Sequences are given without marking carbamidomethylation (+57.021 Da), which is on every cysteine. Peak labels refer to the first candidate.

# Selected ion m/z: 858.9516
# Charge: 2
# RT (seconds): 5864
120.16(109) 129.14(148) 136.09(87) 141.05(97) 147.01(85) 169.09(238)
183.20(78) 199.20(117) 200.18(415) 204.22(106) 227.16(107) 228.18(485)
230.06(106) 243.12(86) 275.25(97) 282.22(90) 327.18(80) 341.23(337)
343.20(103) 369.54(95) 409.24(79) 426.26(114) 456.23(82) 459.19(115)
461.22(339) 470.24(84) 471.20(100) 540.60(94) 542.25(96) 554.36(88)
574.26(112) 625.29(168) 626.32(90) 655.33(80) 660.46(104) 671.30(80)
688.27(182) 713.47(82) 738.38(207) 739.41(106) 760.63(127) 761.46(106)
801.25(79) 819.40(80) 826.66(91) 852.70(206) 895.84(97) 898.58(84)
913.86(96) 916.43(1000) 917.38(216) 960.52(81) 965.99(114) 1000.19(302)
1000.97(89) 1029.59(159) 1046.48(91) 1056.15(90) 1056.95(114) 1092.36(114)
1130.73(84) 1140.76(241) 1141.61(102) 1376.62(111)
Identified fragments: [(147.01, "y1"), (204.22, "y2"), (275.25, "y3"), (461.22, "y4"), (574.26, "y5"), (819.40, "y8"), (916.43, "y9"), (1029.59, "y10"), (1376.62, "y12"), (228.18, "b2"), (341.23, "b3"), (470.24, "b4"), (688.27, "b5"), (671.30, "b5-17"), (200.18, "a2"), (917.38, "y9+i")]
Likeliest peptide: NLIEW[+31.9898]LPGSTIWAGK [0.90]
Mods: dioxidation on W5 | Molecular formula: C80H121N19O23 | Theoretical neutral mass: 1715.8883 Da | Explained intensity: 42% | Bond coverage: 11 of 14 | Order not shown by the fragments: N1-L2, G8-T10

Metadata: Sampled organism(s): Salmonella phage SPN3US. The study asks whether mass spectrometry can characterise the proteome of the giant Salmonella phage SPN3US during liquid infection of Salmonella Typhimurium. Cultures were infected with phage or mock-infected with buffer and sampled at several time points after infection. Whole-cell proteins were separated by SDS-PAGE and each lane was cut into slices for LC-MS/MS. Conditions of this sample: material: cells; medium: M9CA medium with glucose. Digestion protease: trypsin. MS/MS acquired on Orbitrap Fusion Lumos. Fragments were measured at unit resolution, so match them within 0.5 m/z.